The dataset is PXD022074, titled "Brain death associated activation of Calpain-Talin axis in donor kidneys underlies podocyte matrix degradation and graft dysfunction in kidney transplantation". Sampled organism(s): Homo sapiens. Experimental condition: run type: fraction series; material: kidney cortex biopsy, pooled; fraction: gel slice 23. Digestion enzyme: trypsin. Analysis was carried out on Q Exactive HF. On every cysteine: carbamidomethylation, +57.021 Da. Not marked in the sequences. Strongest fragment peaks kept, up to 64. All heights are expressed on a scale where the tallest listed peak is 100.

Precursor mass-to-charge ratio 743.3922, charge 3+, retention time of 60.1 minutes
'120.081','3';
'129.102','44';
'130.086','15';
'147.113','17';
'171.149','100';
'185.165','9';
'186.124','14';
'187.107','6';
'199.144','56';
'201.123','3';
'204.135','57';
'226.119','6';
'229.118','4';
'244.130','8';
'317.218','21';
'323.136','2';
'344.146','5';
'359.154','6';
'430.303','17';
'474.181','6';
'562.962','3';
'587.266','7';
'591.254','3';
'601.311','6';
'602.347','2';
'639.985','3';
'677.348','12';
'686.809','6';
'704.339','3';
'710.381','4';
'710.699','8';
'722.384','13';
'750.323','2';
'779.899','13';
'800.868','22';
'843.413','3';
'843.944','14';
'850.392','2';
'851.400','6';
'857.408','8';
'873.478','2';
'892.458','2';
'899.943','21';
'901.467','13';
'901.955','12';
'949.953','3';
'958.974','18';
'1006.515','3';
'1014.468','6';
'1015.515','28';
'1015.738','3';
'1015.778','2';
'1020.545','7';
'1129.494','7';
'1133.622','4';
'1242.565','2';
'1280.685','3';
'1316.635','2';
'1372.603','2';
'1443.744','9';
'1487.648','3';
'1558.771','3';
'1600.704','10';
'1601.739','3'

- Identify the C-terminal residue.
  K, lysine.

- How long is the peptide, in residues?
  Peptide length = 19 residues.

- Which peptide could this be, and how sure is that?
  VVLDDKDYFLFRDGDILGK
Posterior probability: 0.99

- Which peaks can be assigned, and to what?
  m/z 120.08: imm(F)
m/z 129.10: y(1)-H2O
m/z 130.09: y(1)-NH3
m/z 147.11: y(1)
m/z 171.15: a(2)
m/z 186.12: y(2)-H2O
m/z 187.11: y(2)-NH3
m/z 199.14: b(2)
m/z 201.12: internal LD-CO
m/z 204.14: y(2)
m/z 229.12: internal LD
m/z 244.13: internal DK
m/z 317.22: y(3)
m/z 344.15: internal LDD
m/z 359.15: internal DDK
m/z 430.30: y(4)
m/z 474.18: internal DDKD
m/z 602.35: y(6)
m/z 677.35: y(17)^3
m/z 722.38: y(12)^2
m/z 779.90: y(13)^2
m/z 843.94: y(14)^2
m/z 873.48: y(8)
m/z 892.46: y(15)-H2O^2
m/z 899.94: b(15)^2
m/z 901.47: y(15)^2
m/z 958.97: y(16)^2
m/z 1006.52: y(17)-H2O^2
m/z 1015.52: y(17)^2
m/z 1020.55: y(9)
m/z 1133.62: y(10)
m/z 1280.69: y(11)
m/z 1558.77: y(13)